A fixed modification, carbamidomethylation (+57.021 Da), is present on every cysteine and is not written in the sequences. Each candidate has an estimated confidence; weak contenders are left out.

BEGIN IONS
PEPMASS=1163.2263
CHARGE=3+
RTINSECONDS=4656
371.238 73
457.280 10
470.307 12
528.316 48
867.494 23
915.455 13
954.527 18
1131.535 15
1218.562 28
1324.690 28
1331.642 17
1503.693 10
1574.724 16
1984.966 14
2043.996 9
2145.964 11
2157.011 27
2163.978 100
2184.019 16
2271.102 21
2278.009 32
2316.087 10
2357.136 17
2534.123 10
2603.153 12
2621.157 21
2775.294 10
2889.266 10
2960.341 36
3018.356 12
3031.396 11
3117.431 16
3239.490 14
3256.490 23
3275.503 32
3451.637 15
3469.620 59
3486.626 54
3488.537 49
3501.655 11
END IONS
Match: IVPFAPELSQQNPQNSYAGDLSSENSDEVPVR (secure, 99%)
PTMs: none
Formula: C150H231N41O55
Calculated monoisotopic mass: 3486.6539 Da
Error: +0.9 ppm
Explained intensity: 70%
Cleavages seen: 16 of 31
Order taken from the database: I1-V2, P3-F4, P6-L8, P13-Y17, G19-D20, S23-E24, N25-D27, P30-R32
Fragment assignments:
m/z 371.238: y3
m/z 470.307: y4
m/z 915.455: y8
m/z 1131.535: y10
m/z 1218.562: y11
m/z 1331.642: y12
m/z 1503.693: y14
m/z 1574.724: y15
m/z 2163.978: y20
m/z 2278.009: y21
m/z 2534.123: y23
m/z 2621.157: y24
m/z 2960.341: y27
m/z 3031.396: y28
m/z 3275.503: y30
m/z 457.280: b4
m/z 528.316: b5
m/z 867.494: b8
m/z 954.527: b9
m/z 1324.690: b12
m/z 1984.966: b18
m/z 2157.011: b20
m/z 2357.136: b22
m/z 2889.266: b27
m/z 3018.356: b28
m/z 3117.431: b29
m/z 2145.964: y20-H2O
m/z 2603.153: y24-H2O

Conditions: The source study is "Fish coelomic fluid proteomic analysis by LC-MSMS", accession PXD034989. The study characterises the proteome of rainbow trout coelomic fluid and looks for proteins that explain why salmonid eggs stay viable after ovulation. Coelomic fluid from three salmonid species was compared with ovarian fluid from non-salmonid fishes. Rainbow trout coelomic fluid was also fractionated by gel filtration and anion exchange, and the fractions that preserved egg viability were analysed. Proteins were digested with trypsin. Acquired on timsTOF Pro.